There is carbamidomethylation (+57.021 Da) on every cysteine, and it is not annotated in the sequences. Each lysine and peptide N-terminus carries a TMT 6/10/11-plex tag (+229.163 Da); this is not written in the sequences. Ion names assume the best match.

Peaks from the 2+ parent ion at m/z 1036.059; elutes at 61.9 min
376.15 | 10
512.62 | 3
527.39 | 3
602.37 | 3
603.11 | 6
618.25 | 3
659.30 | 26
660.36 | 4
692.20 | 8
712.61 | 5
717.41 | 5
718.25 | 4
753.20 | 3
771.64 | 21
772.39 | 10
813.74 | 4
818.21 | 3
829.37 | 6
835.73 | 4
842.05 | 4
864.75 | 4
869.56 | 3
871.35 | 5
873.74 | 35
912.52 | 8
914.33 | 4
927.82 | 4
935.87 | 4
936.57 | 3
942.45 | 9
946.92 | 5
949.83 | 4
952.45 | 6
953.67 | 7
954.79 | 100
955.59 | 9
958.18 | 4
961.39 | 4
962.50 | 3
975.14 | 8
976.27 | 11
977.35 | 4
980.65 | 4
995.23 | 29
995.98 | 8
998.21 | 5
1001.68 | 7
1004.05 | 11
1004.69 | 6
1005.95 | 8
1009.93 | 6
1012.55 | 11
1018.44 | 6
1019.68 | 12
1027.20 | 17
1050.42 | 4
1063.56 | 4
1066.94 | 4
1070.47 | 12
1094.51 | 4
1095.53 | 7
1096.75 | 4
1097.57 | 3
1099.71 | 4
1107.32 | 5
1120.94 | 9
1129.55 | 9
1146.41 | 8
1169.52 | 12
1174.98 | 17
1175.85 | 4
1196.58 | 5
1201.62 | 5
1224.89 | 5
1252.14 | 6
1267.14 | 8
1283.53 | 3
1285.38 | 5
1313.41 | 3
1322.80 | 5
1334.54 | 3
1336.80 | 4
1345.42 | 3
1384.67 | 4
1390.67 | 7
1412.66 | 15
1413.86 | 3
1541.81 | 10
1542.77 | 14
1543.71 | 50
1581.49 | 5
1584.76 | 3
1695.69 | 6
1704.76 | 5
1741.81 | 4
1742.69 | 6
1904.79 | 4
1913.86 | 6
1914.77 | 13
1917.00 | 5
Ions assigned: 659.30 = y3, 1027.20 = parent-H2O++, 1412.66 = b10, 1169.52 = b8, 1070.47 = b7, 376.15 = y1, 1129.55 = y7, 942.45 = b6, 1695.69 = b12, 829.37 = b5, 1704.76 = y12, 1384.67 = a10, 660.36 = y3 iso1, 1283.53 = b9, 1413.86 = b10 iso1
Peptide candidates: {"HGNQYIQVNEPWK": 0.99}
Elemental formula: C89[13C]8H145N23[15N]2O25; Bonds covered: 8 of 12; Protein: Methionine--tRNA ligase, cytoplasmic (MARS1, P56192); Protein positions: 714-726; Organism: Homo sapiens; Residues the ladder does not order: G2-Y5, P11-W12

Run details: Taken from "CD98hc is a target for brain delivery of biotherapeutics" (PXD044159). The analysed material came from Homo sapiens. Proteins were digested with trypsin. The measurements used Orbitrap Fusion as the mass spectrometer and CID for fragmentation. MS2 resolution: low (0.5 m/z tolerance).